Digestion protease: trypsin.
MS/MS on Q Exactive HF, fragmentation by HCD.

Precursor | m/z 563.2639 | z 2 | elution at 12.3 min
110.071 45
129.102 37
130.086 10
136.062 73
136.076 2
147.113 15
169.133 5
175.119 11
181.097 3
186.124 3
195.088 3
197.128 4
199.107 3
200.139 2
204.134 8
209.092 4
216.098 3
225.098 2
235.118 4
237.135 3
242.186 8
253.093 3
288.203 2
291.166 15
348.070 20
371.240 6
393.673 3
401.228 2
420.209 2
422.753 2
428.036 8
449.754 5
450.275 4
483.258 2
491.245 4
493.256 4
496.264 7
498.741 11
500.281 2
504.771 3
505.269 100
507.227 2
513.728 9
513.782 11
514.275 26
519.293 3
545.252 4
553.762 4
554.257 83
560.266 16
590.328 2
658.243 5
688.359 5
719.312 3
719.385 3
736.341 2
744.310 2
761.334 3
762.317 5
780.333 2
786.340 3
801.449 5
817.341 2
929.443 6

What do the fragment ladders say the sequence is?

The 2+ precursor ion, m/z 563.2639, has neutral mass 1124.513 Da.

The y series goes from the C-terminus, and its starting value is water plus a proton (19.018):
y1 147.113: +128.095 = K
y2 204.134: +57.021 = G
y3 291.166: +87.032 = S
y4 420.209: +129.043 = E
y5 491.245: +71.036 = A
y6 658.243: +166.998 = S(+79.97)
y7 786.340: +128.097 = K
Subtracting the last y ion from MH+: 339.18 = a stretch of undetermined residues

These steps get as far as [339.18]KS(+79.97)AESGK, leaving the gaps open.

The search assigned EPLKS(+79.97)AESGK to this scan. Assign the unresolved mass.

EPL weighs 339.179, for the gap of 339.18.
Calculated mass 1124.511 Da; observed 1124.513 Da.

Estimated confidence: 99%
Ions assigned:
- 129.102: y1-H2O
- 130.086: y1-NH3
- 147.113: y1
- 186.124: y2-H2O
- 199.107: a2
- 204.134: y2
- 209.092: b2-H2O
- 291.166: y3
- 393.673: y7++
- 401.228: y8-H3PO4++
- 420.209: y4
- 449.754: y9-H3PO4++
- 450.275: b4-H2O
- 491.245: y5
- 498.741: y9++
- 514.275: prec-H3PO4++
- 554.257: prec-H2O++
- 560.266: y6-H3PO4
- 658.243: y6
- 688.359: y7-H3PO4
- 786.340: y7
- 801.449: y8-H3PO4
- 817.341: b7-H2O